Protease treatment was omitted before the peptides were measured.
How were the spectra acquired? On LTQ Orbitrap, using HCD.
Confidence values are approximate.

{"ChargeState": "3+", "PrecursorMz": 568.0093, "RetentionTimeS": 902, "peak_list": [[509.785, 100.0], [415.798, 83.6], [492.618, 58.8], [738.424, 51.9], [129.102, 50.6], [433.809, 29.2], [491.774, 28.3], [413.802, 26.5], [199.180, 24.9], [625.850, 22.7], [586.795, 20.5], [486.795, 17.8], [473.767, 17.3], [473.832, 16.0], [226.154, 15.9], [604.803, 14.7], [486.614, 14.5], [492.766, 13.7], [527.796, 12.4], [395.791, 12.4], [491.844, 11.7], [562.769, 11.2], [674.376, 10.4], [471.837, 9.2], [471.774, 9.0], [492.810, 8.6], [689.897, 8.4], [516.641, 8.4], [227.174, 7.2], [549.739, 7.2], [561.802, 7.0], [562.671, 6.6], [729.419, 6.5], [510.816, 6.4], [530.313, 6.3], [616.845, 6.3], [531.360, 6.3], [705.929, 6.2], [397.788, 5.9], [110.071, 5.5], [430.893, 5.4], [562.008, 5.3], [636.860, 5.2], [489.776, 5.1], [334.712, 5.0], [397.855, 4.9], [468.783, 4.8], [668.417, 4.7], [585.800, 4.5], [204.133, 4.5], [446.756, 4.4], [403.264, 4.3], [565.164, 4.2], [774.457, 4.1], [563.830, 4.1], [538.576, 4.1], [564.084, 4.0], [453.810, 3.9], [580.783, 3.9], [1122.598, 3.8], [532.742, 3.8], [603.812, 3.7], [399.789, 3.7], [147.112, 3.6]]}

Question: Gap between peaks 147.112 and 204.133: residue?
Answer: Measured gap 57.021 versus residue mass 57.021: a match to glycine (G).

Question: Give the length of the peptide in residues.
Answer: Number of residues: 15.

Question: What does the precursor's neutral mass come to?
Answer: Multiplying (m/z − 1.00728) by 3 gives a neutral mass of 1701.006 Da.

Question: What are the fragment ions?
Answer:
147.112 → y_1
204.133 → y_2
403.264 → y_4
531.360 → y_5
668.417 → y_6
334.712 → y_6++
446.756 → y_8++
1122.598 → y_10
561.802 → y_10++
625.850 → y_11++
689.897 → y_12++
738.424 → y_13++
492.618 → y_13+++
530.313 → y_14+++
227.174 → b_2
129.102 → y_1-H2O
616.845 → y_11-H2O++
729.419 → y_13-H2O++
199.180 → a_2
562.008 → precursor-H2O+++
110.071 → imm. H

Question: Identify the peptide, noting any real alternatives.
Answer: LLPKKTESHHKAKGK
Est. probability: 99%